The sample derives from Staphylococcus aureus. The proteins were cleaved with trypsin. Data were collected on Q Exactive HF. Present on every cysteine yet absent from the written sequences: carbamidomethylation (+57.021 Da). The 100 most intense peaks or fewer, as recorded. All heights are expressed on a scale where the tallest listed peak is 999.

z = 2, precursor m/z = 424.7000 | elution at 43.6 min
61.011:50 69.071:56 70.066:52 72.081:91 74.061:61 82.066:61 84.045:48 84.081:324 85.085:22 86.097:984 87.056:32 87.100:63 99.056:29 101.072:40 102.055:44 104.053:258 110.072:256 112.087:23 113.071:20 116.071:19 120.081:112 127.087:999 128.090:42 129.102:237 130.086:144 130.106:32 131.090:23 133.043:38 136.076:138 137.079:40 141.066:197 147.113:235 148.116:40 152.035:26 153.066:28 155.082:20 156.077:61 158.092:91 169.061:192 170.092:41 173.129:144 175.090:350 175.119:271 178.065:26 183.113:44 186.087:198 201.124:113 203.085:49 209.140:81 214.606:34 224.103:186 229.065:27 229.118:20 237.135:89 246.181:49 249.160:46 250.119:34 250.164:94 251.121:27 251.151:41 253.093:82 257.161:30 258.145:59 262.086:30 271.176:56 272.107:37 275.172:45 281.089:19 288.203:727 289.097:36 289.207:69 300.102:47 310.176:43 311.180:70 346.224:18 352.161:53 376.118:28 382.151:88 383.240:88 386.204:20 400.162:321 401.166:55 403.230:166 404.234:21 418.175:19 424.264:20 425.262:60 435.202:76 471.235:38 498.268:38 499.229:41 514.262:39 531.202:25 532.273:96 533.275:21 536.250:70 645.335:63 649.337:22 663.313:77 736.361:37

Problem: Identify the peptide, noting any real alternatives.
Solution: ANMEDLR, probability 0.99

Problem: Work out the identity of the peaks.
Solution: imm(E-H2O) (84.045), imm(L/I) (86.097), imm(N) (87.056), imm(L/I) isotope (87.100), imm(E) (102.055), imm(M) (104.053), imm(R-NH3) (112.087), a_2+ (158.092), b_2-NH3+ (169.061), y_1+ (175.119), b_2+ (186.087), y_2-NH3+ (271.176), y_2+ (288.203), y_2+ isotope (289.207), b_3-NH3+ (300.102), internal MED (376.118), y_3-NH3+ (386.204), y_3+ (403.230), y_3+ isotope (404.234), y_4-H2O+ (514.262), y_4+ (532.273), y_4+ isotope (533.275), y_5+ (663.313)

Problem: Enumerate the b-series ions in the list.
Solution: b2.